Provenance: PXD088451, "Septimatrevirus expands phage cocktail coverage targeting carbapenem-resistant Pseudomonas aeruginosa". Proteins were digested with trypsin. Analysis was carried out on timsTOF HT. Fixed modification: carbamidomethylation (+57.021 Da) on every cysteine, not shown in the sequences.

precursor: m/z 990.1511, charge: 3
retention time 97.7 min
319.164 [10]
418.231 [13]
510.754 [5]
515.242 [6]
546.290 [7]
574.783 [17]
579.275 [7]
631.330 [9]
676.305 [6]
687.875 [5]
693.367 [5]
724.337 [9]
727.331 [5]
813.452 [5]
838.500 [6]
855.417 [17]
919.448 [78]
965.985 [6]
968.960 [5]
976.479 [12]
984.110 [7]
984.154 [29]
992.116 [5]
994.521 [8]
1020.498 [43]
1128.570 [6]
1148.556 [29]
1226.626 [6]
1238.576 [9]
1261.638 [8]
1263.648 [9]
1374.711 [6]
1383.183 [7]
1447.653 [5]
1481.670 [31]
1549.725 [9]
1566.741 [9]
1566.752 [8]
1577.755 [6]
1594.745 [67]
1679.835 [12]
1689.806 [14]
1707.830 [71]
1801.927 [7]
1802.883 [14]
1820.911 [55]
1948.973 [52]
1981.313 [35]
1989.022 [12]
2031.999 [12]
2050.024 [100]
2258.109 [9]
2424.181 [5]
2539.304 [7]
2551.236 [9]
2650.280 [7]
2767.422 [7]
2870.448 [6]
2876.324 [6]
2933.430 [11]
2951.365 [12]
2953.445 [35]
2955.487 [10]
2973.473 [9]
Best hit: DDKFAFSDQALDQLILQTPEFQVDGK, good
Modifications: none; Elemental formula: C133H202N32O45; Cleavages seen: 13 of 25; Observed mass: 2967.431 Da
Interpreted peaks: 319.16 y3; 418.23 y4; 510.75 y9(2+); 546.29 y5; 574.78 y10(2+); 631.33 y11(2+); 687.88 y12(2+); 693.37 y6; 724.34 b6; 919.45 y8; 965.99 b17-H2O(2+); 984.15 prec-H2O(3+); 1020.50 y9; 1148.56 y10; 1238.58 b11; 1261.64 y11; 1374.71 y12; 1383.18 b24(2+); 1481.67 b13; 1566.75 a14; 1594.75 b14; 1679.84 a15; 1689.81 b15-H2O; 1707.83 b15; 1802.88 b16-H2O; 1820.91 b16; 1948.97 b17; 2032.00 b18-H2O; 2050.02 b18; 2258.11 b20-H2O; 2551.24 b22; 2650.28 b23